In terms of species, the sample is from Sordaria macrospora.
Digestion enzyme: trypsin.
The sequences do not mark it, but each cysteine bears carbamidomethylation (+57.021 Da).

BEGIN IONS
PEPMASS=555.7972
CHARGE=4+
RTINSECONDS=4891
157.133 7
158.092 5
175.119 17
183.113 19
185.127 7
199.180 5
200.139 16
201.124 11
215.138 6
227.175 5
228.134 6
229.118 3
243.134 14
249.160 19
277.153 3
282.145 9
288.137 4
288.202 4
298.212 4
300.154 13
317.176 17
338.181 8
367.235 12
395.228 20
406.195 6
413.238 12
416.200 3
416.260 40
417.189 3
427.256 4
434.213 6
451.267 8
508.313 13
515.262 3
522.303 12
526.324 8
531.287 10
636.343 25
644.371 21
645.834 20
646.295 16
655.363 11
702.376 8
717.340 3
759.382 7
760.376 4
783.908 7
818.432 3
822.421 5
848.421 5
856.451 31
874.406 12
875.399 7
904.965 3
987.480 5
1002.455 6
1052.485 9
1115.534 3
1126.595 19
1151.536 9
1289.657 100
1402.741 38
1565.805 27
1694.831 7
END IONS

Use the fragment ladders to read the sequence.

Precursor m/z 555.7972 at 4+ works out to 2219.160 Da neutral mass.

The y ladder begins at 19.018 (water plus a proton) and is read from the C-terminus:
y1 175.119: +156.101 = R
y2 288.202: +113.083 = L/I
y3 416.260: +128.058 = Q
y4 531.287: +115.027 = D
y5 644.371: +113.084 = L/I
y7 856.451: +212.080 = possibly D + P
y9 1126.595: +270.144 = possibly N + R
y10 1289.657: +163.062 = Y
y11 1402.741: +113.084 = L/I
y12 1565.805: +163.064 = Y
y13 1694.831: +129.026 = E
From the last y ion to the intact peptide (MH+): 525.34 = a stretch of undetermined residues

The b-ion series, read from the N-terminus, with a start of 1.007 (one proton):
b2 229.118: +228.111 = possibly D + L/I, or E + V, or M + P
b3 300.154: +71.036 = A
b4 413.238: +113.084 = L/I
b5 526.324: +113.086 = L/I
b6 655.363: +129.039 = E
b7 818.432: +163.069 = Y

What the steps support is <228.111>ALLEYLY<270.144><212.080>LDQLR; they leave the rest open. L stands for leucine or isoleucine, which have the same mass.

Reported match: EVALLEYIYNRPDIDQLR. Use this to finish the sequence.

Gap 228.111 -> EV (228.111)
Gap 270.144 -> NR (270.144)
Gap 212.080 -> PD (212.080)
Its calculated mass is 2219.159 Da, and the precursor gives 2219.160.

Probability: 0.99
Fragment ions:
  157.133 int(AL-CO)
  158.092 y1-NH3
  175.119 y1
  185.127 int(AL)
  199.180 int(LL-CO)
  201.124 a2
  215.138 int(LE-CO)
  227.175 int(LL)
  229.118 b2
  243.134 int(LE)
  249.160 int(YI-CO)
  277.153 int(YI)
  282.145 b3-H2O
  288.202 y2
  298.212 int(ALL)
  300.154 b3
  395.228 b4-H2O
  406.195 int(LEY)
  413.238 b4
  416.260 y3
  427.256 int(ALLE)
  434.213 int(YNR)
  508.313 b5-H2O
  526.324 b5
  531.287 y4
  644.371 y5
  655.363 b6
  818.432 b7
  856.451 y7
  1126.595 y9
  1289.657 y10
  1402.741 y11
  1565.805 y12
  1694.831 y13